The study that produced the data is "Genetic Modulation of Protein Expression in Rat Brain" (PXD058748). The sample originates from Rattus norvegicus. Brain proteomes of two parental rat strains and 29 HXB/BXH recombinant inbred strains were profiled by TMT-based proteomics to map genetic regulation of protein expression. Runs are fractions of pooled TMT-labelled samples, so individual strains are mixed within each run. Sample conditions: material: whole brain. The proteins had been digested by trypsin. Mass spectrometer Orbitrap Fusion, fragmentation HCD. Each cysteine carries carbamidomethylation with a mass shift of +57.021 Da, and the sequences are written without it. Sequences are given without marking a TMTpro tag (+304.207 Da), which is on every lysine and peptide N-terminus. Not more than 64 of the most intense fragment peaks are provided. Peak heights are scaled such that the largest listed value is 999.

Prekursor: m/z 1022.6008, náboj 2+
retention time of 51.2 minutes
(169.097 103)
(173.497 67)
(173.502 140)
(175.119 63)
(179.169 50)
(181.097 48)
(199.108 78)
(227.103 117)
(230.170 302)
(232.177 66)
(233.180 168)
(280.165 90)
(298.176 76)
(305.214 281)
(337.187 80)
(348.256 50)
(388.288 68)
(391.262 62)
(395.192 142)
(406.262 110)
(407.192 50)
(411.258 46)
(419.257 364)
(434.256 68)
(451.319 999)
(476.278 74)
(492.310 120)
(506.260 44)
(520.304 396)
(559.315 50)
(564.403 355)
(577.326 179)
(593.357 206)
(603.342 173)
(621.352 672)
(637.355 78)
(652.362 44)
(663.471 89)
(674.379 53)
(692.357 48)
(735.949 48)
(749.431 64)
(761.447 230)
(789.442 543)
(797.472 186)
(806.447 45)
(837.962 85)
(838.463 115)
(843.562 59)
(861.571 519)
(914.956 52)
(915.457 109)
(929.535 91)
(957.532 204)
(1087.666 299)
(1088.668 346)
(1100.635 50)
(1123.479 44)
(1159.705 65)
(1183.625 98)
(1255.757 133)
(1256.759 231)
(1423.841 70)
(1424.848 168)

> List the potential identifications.
- NTTPAPAPEPTVIK (prob. 99%)

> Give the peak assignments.
169.097 = internal PA | 181.097 = internal TP-H2O | 199.108 = internal TP | 227.103 = internal PE | 280.165 = internal PTV-H2O | 298.176 = internal PTV | 305.214 = tag ion | 337.187 = internal PAPA | 391.262 = a1 | 395.192 = internal PAPE | 411.258 = internal PTVI | 419.257 = b1 | 451.319 = y1 | 492.310 = a2 | 520.304 = b2 | 564.403 = y2 | 593.357 = a3 | 603.342 = b3-H2O | 621.352 = b3 | 637.355 = internal PEPTVI | 663.471 = y3 | 761.447 = a5 | 789.442 = b5 | 843.562 = y5-H2O | 861.571 = y5 | 929.535 = a7 | 957.532 = b7 | 1087.666 = y7 | 1088.668 = y7 13C | 1183.625 = b9 | 1255.757 = y9 | 1423.841 = y11